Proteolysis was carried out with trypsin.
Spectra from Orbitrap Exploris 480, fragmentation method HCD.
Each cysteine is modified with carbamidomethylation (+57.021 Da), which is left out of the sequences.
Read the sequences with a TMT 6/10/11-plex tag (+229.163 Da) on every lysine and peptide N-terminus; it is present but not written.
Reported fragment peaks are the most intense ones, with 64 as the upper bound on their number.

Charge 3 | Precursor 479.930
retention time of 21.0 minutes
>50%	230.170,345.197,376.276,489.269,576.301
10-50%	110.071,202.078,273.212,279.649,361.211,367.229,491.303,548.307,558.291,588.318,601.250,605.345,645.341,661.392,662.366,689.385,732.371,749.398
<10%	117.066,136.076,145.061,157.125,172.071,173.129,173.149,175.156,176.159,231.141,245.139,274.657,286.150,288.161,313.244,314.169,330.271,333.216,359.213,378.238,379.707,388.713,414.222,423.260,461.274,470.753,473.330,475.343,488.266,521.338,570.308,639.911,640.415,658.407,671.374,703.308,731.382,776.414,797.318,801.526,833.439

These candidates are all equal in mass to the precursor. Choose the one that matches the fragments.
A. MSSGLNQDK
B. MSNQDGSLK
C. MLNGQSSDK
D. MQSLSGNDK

Option D, MQSLSGNDK. Matched b and y fragment ions: 3 for A, 2 for B, 3 for C and 11 for D.

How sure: 99%
Peak assignments: 117.07 internal-SG-CO, 145.06 internal-SG, 172.07 internal-GN, 230.17 whole tag, 333.22 a1, 361.21 b1, 376.28 y1, 461.27 a2, 489.27 b2, 491.30 y2, 548.31 a3, 558.29 b3-H2O, 576.30 b3, 588.32 y3-NH3, 605.35 y3, 645.34 y4-NH3, 661.39 a4, 662.37 y4, 671.37 b4-H2O, 689.39 b4, 731.38 y5-H2O, 732.37 y5-NH3, 749.40 y5, 776.41 b5, 833.44 b6